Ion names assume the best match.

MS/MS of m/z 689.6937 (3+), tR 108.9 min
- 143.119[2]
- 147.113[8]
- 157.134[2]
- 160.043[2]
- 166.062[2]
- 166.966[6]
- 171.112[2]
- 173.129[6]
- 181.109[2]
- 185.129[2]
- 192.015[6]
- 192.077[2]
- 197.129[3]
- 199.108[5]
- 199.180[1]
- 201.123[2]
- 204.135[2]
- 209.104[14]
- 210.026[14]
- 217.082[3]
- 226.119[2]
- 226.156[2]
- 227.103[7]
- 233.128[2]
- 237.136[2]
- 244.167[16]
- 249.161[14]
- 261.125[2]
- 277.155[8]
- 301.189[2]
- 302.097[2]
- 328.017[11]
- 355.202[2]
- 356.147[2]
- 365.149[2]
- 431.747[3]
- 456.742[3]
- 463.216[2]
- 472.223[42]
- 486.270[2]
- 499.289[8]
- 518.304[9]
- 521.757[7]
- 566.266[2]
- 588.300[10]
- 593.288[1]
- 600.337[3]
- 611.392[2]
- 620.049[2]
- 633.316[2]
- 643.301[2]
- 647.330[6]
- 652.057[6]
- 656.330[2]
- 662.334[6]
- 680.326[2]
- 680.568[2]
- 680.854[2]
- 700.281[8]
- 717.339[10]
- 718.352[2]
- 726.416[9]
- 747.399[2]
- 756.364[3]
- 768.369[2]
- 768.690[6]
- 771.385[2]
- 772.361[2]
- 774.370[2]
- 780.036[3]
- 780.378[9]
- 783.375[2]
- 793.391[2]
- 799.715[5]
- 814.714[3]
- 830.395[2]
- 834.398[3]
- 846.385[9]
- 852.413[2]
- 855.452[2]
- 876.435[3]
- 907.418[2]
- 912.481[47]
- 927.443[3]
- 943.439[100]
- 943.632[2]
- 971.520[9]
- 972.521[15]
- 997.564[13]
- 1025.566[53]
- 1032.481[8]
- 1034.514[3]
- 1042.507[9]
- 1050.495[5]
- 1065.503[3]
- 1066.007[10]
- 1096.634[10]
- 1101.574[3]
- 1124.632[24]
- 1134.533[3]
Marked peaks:
147.113,y1
244.167,y2
588.300,y6
717.339,y7
846.385,y8
943.439,y9
472.223,y9 2+
1042.507,y10
521.757,y10 2+
611.392,b5
726.416,b6
855.452,b7
912.481,b8
456.742,b8 2+
1025.566,b9
1124.632,b10
226.156,y2-H2O
355.202,y3-H2O
463.216,y9-H2O 2+
997.564,a9
1096.634,a10
143.119,internal GI-CO
171.112,internal GI
197.129,internal VP
199.108,internal PE-CO
227.103,internal PE
302.097,internal DEG
356.147,internal PEE
ID: VRELIDEGIVPEEGGTEPK
Assignment confidence: secure
Theoretical neutral mass: 2066.0532 Da
Precursor mass error: +3.0 ppm
Intensity explained: 57%
Bonds covered: 11 of 18
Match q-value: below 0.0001
Measured neutral mass: 2066.059 Da

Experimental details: The sample was prepared from Mus musculus. The digestion used trypsin. Instrument and fragmentation method: Q Exactive, HCD.